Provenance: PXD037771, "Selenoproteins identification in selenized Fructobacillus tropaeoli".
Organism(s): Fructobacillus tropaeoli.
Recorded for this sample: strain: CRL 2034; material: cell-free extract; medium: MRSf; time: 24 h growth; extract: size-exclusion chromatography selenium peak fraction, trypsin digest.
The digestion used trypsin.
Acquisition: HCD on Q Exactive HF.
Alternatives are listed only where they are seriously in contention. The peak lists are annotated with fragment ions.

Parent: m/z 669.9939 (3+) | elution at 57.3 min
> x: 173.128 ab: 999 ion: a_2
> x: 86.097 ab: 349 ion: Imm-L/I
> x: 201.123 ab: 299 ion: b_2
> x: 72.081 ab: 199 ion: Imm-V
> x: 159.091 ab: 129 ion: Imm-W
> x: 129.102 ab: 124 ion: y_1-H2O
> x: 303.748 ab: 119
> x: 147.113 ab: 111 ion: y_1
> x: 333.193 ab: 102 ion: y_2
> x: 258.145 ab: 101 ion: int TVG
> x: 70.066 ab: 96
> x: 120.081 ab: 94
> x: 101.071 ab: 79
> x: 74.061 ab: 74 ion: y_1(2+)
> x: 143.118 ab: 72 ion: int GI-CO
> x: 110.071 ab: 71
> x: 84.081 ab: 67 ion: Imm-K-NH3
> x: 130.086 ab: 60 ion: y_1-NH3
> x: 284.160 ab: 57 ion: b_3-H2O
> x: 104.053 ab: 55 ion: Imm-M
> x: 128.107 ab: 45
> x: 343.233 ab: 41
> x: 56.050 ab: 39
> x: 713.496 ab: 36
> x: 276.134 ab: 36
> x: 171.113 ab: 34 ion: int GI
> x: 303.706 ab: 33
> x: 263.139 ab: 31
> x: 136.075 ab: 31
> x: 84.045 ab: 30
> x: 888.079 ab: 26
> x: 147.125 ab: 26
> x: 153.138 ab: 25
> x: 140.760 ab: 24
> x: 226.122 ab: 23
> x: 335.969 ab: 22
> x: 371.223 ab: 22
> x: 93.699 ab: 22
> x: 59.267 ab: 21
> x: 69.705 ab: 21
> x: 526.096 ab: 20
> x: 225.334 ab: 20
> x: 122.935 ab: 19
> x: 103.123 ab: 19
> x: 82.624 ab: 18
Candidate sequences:
1. TVTVGIMSANKDDDDIWK (0.60)
2. none of these (0.40)